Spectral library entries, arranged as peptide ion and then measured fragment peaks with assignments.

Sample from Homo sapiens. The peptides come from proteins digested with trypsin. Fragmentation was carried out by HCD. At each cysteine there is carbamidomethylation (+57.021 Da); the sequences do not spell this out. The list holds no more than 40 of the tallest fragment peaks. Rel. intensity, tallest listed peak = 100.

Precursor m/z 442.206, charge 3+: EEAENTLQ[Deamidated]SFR
102.06	8	a1
105.03	7	?
113.10	22	?
120.08	36	imm F
136.08	6	?
158.09	4	y1-NH3
173.09	4	?
175.12	13	y1
186.03	5	?
195.08	4	?
198.03	3	?
201.09	9	?
207.11	3	?
213.09	5	?
216.10	4	?
232.02	4	?
233.16	61	?
241.08	8	b2-H2O
251.00	4	?
252.01	14	?
261.16	11	?
264.01	15	?
270.02	4	?
282.02	7	?
290.06	100	?
302.06	42	?
305.16	4	y2-NH3
308.07	11	?
312.12	5	b3-H2O
319.01	5	?
320.07	28	?
321.01	4	?
322.19	4	y2
338.08	75	?
409.22	19	y3
520.25	10	y4-H2O
537.28	6	?
538.26	39	y4
651.35	7	y5
656.25	4	b6-H2O
ID confidence: confident